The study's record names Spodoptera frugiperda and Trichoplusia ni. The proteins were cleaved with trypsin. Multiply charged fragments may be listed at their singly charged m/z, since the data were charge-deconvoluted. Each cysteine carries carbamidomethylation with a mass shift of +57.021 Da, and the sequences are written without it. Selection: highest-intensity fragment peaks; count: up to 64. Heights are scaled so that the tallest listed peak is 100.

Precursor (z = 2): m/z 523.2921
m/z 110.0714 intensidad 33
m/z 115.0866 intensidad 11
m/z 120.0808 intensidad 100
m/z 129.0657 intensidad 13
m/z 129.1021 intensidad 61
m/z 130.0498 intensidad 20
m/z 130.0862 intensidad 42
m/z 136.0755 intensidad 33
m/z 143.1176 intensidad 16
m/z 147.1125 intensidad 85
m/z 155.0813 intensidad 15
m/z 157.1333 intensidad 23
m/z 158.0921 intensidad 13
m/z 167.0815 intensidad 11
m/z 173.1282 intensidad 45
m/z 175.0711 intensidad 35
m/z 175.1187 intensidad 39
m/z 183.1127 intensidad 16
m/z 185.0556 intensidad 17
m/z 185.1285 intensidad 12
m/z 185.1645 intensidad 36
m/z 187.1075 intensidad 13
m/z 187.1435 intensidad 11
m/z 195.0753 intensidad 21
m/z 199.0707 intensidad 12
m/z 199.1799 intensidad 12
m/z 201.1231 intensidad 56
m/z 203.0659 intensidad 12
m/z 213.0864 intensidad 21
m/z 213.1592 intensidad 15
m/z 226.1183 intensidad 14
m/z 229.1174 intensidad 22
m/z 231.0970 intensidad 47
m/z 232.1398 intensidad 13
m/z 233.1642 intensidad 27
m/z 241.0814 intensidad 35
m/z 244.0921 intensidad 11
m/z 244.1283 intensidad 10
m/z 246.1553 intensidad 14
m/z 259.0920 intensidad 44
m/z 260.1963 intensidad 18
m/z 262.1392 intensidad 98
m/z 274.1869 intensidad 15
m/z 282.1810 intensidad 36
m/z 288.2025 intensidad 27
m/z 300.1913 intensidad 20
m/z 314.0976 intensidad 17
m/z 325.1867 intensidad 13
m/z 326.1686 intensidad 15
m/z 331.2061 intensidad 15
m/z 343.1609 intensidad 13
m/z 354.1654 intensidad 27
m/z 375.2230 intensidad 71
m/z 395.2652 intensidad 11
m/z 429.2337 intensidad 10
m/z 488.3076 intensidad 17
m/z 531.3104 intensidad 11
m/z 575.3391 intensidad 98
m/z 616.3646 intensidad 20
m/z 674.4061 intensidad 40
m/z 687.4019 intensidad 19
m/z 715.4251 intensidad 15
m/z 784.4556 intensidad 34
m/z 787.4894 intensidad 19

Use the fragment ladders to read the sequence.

For precursor m/z 523.2921 and charge 2+: neutral mass 1044.570 Da.

y series, C-terminal end first, starting from the mass of water plus a proton (19.018):
y1 147.1125: +128.0947 = K
y2 262.1392: +115.0267 = D
y3 375.2230: +113.0838 = L/I
y4 488.3076: +113.0846 = L/I
y5 575.3391: +87.0315 = S
y6 674.4061: +99.0670 = V
y7 787.4894: +113.0833 = L/I
Mass difference, last y ion to MH+: 258.09 = possibly E + E

Result: {258.09}LVSLLDK, incomplete where a mass is shown. L = Leu or Ile.

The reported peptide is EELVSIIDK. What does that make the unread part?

258.09: EE, 258.085 by calculation
Whole peptide: calculated 1044.570 Da, measured 1044.570.

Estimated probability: 99%
Explained peaks: 575.3391 is y_5 | 262.1392 is y_2 | 147.1125 is y_1 | 375.2230 is y_3 | 129.1021 is y_1-18 | 231.0970 is a_2 | 259.0920 is b_2 | 130.0862 is y_1-17 | 674.4061 is y_6 | 282.1810 is int(LVS-18) | 241.0814 is b_2-18 | 354.1654 is b_3-18 | 300.1913 is int(LVS) | 787.4894 is y_7 | 488.3076 is y_4 | 429.2337 is int(ELVS) | 244.1283 is y_2-18